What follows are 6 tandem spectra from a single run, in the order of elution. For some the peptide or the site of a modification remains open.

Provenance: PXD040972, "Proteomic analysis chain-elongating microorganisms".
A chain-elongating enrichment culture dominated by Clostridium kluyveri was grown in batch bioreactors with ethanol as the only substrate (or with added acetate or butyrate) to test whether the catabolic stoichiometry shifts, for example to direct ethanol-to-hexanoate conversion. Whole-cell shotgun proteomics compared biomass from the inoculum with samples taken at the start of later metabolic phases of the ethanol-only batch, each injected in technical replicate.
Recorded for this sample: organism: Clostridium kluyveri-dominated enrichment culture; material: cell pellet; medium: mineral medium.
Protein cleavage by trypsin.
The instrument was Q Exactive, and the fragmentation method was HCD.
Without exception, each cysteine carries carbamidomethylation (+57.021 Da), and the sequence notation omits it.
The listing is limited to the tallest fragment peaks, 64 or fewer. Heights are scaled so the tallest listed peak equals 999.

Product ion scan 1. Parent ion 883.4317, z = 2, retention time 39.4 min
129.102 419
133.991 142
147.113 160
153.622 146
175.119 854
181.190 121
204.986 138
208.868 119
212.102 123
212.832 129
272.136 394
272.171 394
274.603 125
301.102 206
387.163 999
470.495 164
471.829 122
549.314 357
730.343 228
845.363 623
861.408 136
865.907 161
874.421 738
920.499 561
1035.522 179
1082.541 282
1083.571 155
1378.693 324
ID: RDDTIEDNKENFIR isolated at M+1
Posterior probability: 0.90
Molecular formula: C73H117N23O28; Intensity explained: 62%; Bonds covered: 6 of 13; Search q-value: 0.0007; Observed mass: 1764.849 Da (M+1 peak)
Labelled peaks: b3 387.163 | y1 175.119 | p-17^2 874.421 | b7 845.363 | y7 920.499 | b2 272.136 | y4 549.314 | y11 1378.693 | b6 730.343 | y8 1035.522

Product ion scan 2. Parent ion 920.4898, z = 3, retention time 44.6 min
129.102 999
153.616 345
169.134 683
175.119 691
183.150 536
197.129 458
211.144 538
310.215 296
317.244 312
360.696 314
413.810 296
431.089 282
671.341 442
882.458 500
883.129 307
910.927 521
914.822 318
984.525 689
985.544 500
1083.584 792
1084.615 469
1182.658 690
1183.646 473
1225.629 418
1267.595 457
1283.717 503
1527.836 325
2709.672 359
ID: IPVSEEQVNVDKHTVVTGEVSAHKR isolated at M+1
Posterior probability: 0.85
Molecular formula: C118H196N36O40; Intensity explained: 39%; Bonds covered: 8 of 24; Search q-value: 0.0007; Observed mass: 2758.448 Da (M+1 peak)
Labelled peaks: y10 1083.584 | y1 175.119 | y11 1182.658 | y9 984.525 | b2 211.144 | a2 183.150 | y12 1283.717 | b8 882.458 | b3 310.215

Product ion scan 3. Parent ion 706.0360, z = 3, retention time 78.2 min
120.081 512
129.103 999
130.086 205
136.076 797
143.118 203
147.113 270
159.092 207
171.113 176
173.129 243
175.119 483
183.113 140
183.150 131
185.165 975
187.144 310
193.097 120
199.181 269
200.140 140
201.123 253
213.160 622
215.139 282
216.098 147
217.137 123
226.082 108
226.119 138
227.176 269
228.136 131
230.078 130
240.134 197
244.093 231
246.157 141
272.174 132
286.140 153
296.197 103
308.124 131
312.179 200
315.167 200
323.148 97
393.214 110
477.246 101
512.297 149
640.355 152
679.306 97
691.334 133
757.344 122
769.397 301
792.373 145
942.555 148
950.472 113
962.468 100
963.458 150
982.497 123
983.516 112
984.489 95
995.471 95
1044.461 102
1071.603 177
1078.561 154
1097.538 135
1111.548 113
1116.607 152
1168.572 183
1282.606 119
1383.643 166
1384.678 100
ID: VLLSGYVTNGENVEQTVHR isolated at M+1
Posterior probability: 0.99
Molecular formula: C91H147N27O31; Intensity explained: 35%; Bonds covered: 11 of 18; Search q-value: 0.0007; Observed mass: 2115.086 Da (M+1 peak)
Labelled peaks: a2 185.165 | Imm-Y 136.076 | b2 213.160 | y1 175.119 | y6 769.397 | y2 312.179 | int(VTN) 315.167 | y10 1168.572 | y12 1383.643 | y5 640.355 | y4 512.297 | int(SGY) 308.124 | y8 982.497 | y11 1282.606 | y9 1111.548 | b18-17^2 962.468

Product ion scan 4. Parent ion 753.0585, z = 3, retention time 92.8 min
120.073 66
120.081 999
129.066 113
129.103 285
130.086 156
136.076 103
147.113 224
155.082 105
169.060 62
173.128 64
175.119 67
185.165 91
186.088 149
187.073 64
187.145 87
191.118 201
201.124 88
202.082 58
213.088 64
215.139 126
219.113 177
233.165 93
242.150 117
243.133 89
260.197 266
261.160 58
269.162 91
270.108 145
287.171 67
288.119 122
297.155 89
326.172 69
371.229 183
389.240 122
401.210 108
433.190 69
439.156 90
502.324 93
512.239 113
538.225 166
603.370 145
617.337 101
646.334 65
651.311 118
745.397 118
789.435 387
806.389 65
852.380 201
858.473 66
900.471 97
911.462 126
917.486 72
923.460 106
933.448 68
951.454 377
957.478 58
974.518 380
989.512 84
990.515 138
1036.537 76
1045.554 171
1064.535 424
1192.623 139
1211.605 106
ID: GGSIVGEHDVIFAGQGETIEIK isolated at M+1
Posterior probability: 0.99
Molecular formula: C99H158N26O34; Intensity explained: 76%; Bonds covered: 13 of 21; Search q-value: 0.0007; Observed mass: 2256.154 Da (M+1 peak)
Labelled peaks: Imm-F 120.081 | b11 1064.535 | y7 789.435 | y9 974.518 | b10 951.454 | y1-18 129.103 | y2 260.197 | y1 147.113 | b9 852.380 | int(FA-28) 191.118 | y3-18 371.229 | int(FA) 219.113 | y10 1045.554 | y1-17 130.086 | int(GQ) 186.088 | y5 603.370 | int(GET-18) 270.108 | y11 1192.623 | int(TI) 215.139 | int(GET) 288.119 | y3 389.240 | int(AG) 129.066 | b12 1211.605 | a10 923.460 | y8-17 900.471 | int(IF-28) 233.165 | y4 502.324 | int(GEHD) 439.156 | int(IE) 243.133 | b4-18 297.155 | int(SI) 201.124 | int(TI-28) 187.145 | a11 1036.537 | y8 917.486 | b10-18 933.448 | int(SI-28) 173.128 | int(GE) 187.073 | int(GE-18) 169.060 | b3 202.082 | int(IF) 261.160

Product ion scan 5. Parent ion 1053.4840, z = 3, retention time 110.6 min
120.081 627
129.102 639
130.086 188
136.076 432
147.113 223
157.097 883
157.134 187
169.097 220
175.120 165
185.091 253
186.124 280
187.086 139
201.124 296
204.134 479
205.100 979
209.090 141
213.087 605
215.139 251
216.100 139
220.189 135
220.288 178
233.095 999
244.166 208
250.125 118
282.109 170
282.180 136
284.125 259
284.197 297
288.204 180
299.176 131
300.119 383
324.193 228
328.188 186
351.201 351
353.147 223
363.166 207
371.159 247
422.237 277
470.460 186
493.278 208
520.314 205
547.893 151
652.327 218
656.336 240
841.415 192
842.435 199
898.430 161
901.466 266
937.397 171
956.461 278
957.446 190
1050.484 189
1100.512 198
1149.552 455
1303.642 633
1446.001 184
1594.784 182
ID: TMAPDSAGSQFFIMAN[Deamidated]NAPHLDGQYAAFGK
Posterior probability: 0.35
Competing matches: TMAPDSAGSQFFIMANN[Deamidated]APHLDGQYAAFGK (0.30); TMAPDSAGSQFFIMANNAPHLDGQYAAFGK isolated at M+1 (0.15); TMAPDSAGSQ[Deamidated]FFIMANNAPHLDGQYAAFGK (0.10)
Deamidation and a 13C precursor both add about 1 Da.
Observed mass: 3157.430 Da
Labelled peaks (first sequence): b2 233.095 | a2 205.100 | y1-18 129.102 | y12 1303.642 | Imm-F 120.081 | y2 204.134 | Imm-Y 136.076 | int(PDS) 300.119 | y3 351.201 | y2-18 186.124 | y9 956.461 | y4 422.237 | int(APD) 284.125 | int(APDS) 371.159 | y6 656.336 | y1 147.113 | y12^2 652.327 | y5 493.278 | int(SQF) 363.166 | y8 841.415 | y1-17 130.086 | int(PDS-18) 282.109 | int(SAG) 216.100

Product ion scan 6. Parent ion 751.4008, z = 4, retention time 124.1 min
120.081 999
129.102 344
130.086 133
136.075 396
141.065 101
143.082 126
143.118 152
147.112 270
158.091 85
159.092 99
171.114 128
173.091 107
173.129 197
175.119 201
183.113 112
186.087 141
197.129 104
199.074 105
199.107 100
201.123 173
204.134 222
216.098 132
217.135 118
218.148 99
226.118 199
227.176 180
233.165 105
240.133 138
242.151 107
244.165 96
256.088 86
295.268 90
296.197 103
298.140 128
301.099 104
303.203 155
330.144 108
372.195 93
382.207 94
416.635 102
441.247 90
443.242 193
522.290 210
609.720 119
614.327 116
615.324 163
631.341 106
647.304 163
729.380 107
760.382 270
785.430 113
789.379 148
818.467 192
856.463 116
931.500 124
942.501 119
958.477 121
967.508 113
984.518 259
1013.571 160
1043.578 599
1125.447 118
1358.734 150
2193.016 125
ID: AAPSYGLEIVTAGVTNVSEVPQSLDSIVGK isolated at M+1
Posterior probability: 0.90
Molecular formula: C132H217N33O46; Intensity explained: 31%; Bonds covered: 9 of 29; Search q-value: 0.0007; Observed mass: 3001.574 Da (M+1 peak)
Labelled peaks: y10 1043.578 | Imm-Y 136.075 | y1-18 129.102 | y1 147.112 | y2 204.134 | y10^2 522.290 | y8 818.467 | int(PSYGLE) 647.304 | y3 303.203 | y13 1358.734 | b8 789.379 | b3 240.133 | y1-17 130.086 | b2 143.082